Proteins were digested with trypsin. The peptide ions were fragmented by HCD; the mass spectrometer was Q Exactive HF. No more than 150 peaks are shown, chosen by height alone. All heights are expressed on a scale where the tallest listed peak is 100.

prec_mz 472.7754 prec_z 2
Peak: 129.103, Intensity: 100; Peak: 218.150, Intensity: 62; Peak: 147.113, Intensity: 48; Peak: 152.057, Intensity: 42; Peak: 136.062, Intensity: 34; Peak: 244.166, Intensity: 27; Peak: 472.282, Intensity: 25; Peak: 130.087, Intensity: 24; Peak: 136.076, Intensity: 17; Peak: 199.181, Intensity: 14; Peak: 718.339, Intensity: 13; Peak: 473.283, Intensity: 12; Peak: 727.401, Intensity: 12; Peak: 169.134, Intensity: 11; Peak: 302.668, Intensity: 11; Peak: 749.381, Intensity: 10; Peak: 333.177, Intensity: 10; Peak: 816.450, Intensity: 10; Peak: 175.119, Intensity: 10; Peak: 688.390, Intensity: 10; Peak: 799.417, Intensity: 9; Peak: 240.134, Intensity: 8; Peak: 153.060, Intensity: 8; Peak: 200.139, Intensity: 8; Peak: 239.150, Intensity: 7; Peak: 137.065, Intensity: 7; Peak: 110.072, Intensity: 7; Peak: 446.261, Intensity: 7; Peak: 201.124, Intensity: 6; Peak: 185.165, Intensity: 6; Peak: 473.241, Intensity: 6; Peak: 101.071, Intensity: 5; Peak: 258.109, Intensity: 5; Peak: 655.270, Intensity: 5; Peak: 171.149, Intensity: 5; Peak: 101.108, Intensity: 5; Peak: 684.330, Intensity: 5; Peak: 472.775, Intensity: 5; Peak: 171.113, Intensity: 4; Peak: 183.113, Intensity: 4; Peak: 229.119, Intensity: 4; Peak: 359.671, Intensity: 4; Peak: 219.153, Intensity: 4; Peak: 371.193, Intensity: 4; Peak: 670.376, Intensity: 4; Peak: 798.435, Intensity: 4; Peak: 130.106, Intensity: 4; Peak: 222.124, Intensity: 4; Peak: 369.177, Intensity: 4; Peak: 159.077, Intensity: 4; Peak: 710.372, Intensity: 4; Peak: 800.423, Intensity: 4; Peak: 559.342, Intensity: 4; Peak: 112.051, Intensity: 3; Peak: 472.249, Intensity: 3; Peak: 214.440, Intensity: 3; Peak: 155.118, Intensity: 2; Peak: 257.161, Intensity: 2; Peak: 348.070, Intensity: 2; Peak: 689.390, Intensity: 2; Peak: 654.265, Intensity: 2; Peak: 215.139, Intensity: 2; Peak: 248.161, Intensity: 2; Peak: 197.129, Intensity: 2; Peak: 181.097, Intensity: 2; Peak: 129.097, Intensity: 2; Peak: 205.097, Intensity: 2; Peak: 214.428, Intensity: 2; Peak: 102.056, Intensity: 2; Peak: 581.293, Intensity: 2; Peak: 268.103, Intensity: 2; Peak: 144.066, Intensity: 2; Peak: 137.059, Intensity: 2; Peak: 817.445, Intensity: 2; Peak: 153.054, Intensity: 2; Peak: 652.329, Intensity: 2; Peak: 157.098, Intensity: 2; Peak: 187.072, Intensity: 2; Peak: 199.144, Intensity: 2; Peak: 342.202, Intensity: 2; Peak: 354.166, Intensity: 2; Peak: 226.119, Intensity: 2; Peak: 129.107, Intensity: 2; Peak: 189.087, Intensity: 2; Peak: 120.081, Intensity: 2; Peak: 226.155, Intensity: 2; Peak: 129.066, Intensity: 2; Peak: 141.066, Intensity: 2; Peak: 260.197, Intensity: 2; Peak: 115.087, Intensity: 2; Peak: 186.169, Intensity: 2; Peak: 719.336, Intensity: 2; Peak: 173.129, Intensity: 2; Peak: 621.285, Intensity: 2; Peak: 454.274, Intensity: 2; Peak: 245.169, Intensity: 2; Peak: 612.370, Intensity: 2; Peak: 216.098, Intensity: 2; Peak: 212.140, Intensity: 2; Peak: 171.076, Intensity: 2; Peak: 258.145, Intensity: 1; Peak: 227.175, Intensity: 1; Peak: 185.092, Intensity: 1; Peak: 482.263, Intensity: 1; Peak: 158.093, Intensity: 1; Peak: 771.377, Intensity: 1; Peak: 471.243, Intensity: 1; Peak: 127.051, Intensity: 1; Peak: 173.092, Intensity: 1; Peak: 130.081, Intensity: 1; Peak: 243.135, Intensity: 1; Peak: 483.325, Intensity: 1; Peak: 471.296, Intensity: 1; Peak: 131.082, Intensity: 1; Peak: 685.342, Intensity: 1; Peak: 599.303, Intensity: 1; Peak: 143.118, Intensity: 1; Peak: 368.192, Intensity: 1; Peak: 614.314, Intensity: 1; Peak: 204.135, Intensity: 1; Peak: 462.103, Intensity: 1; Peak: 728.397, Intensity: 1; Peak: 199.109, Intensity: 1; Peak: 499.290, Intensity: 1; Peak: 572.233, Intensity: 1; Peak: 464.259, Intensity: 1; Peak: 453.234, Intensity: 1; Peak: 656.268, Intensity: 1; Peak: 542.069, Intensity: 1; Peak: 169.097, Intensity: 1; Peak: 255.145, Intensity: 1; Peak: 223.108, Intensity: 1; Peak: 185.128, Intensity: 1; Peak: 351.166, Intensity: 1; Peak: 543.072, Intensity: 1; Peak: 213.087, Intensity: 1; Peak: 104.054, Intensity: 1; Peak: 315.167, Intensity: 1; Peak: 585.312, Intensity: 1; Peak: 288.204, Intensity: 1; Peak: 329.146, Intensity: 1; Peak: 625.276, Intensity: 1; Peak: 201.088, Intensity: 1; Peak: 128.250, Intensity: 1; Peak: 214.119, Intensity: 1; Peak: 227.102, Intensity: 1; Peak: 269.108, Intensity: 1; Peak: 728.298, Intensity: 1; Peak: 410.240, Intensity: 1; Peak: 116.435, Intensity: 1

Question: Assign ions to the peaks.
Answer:
m/z 129.10: y1-H2O
m/z 218.15: y2
m/z 147.11: y1
m/z 130.09: y1-NH3
m/z 727.40: b6
m/z 333.18: y3
m/z 816.45: y7
m/z 688.39: y6
m/z 799.42: y7-NH3
m/z 240.13: b2-NH3
m/z 200.14: y2-H2O
m/z 239.15: b2-H2O
m/z 446.26: y4
m/z 201.12: y2-NH3
m/z 101.07: immonium Q
m/z 101.11: a1
m/z 472.78: precursor++
m/z 219.15: y2 iso1
m/z 371.19: internal QEI
m/z 670.38: y6-H2O
m/z 798.44: b7
m/z 369.18: b3-NH3
m/z 710.37: b6-NH3
m/z 800.42: y7-NH3 iso1
m/z 559.34: y5
m/z 257.16: b2
m/z 689.39: y6 iso1
m/z 102.06: immonium E
m/z 817.45: y7 iso1
m/z 342.20: internal ILD
m/z 612.37: b5
m/z 482.26: b4-NH3
m/z 471.24: internal EILD
m/z 471.30: a4
m/z 368.19: b3-H2O
m/z 499.29: b4
m/z 464.26: precursor-NH3++
m/z 315.17: y3-H2O

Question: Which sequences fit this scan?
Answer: KQEILDAK 99%

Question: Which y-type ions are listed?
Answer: y1, y2, y3, y4, y5, y6 and y7.

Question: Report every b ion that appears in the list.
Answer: b2, b4, b5, b6 and b7.

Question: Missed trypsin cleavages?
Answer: missed=1; after K1.